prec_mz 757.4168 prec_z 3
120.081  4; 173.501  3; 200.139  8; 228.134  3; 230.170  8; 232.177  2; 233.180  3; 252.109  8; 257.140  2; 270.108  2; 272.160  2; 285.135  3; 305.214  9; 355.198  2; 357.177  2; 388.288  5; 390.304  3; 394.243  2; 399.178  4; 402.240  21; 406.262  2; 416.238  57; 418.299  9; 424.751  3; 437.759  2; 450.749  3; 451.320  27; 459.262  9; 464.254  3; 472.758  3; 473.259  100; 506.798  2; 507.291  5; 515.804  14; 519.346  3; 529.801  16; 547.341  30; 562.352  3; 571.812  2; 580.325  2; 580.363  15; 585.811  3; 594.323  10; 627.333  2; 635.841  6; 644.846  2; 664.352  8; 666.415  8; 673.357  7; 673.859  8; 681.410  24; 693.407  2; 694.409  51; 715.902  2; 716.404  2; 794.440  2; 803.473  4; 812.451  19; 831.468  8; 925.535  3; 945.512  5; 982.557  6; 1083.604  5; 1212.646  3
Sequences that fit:
  [+304.2071]-LEFHNIETGIMTEK[+304.2071]	confident, 99%
Mods: a TMTpro tag on the N-terminus and a TMTpro tag on K14; Chemical formula: C89[13C]14H166N20[15N]4O30S; Calculated mass: 2269.2273 Da; Bonds covered: 13 of 13
Peak identities: 473.26 is b5(2+), 416.24 is b4(2+), 694.41 is b3, 547.34 is b2, 451.32 is y1, 681.41 is y3, 812.45 is y4, 529.80 is b6(2+), 580.36 is y2, 594.32 is b7(2+), 418.30 is b1, 305.21 is intact tag, 831.47 is b4, 200.14 is internal-NI-CO, 673.86 is b9(2+) isotope, 252.11 is internal-HN, 664.35 is b9-H2O(2+), 666.42 is a3, 673.36 is b9(2+), 982.56 is y6, 635.84 is b8-H2O(2+), 1083.60 is y7, 945.51 is b5, 120.08 is immonium F, 803.47 is a4, 399.18 is internal-FHN, 285.14 is internal-FH, 228.13 is internal-NI, 390.30 is a1, 464.25 is b5-H2O(2+), 1212.65 is y8, 562.35 is y2-H2O, 925.54 is y5, 585.81 is b7-NH3(2+), 519.35 is a2, 257.14 is internal-FH-CO, 644.85 is b8(2+), 272.16 is internal-TGI, 357.18 is internal-NIE, 794.44 is y4-H2O

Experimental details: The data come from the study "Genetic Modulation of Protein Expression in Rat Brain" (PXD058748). The sample is from Rattus norvegicus. Whole brain lysed in urea, Lys-C and trypsin digestion, 11-plex or 16-plex TMT labelling, offline basic reversed-phase fractionation, acidic LC-MS/MS on Orbitrap Fusion. Cleaved with trypsin. For these measurements the instrument was Orbitrap Fusion and fragmentation was done by HCD.